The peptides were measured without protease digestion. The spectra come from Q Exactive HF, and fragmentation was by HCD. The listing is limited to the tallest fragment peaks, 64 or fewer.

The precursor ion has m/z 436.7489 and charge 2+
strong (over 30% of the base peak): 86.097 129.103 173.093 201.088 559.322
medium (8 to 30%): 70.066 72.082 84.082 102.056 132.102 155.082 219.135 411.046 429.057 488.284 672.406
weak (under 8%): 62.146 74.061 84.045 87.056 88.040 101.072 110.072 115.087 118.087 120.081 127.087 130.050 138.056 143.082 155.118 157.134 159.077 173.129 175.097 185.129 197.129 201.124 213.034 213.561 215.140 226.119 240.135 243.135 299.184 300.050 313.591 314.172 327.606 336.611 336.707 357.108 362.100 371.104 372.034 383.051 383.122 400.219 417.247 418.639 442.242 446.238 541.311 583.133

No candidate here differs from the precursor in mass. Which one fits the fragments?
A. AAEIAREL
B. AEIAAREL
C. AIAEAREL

The answer is AEIAAREL, option B. Totals of matched b and y ions: 4 for A, 8 for B and 4 for C.

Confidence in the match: almost certain
Fragment assignments: 86.097 = Imm-L/I; 173.093 = a2+; 201.088 = b2+; 559.322 = y5+; 672.406 = y6+; 132.102 = y1+; 102.056 = Imm-E; 488.284 = y4+; 84.045 = Imm-E-H2O; 185.129 = IA internal; 243.135 = y2-H2O+; 157.134 = IA-CO internal; 314.172 = b3+; 417.247 = y3+; 541.311 = y5-H2O+; 336.707 = y6++; 143.082 = AA internal; 299.184 = AAR internal; 115.087 = AA-CO internal; 400.219 = y3-NH3+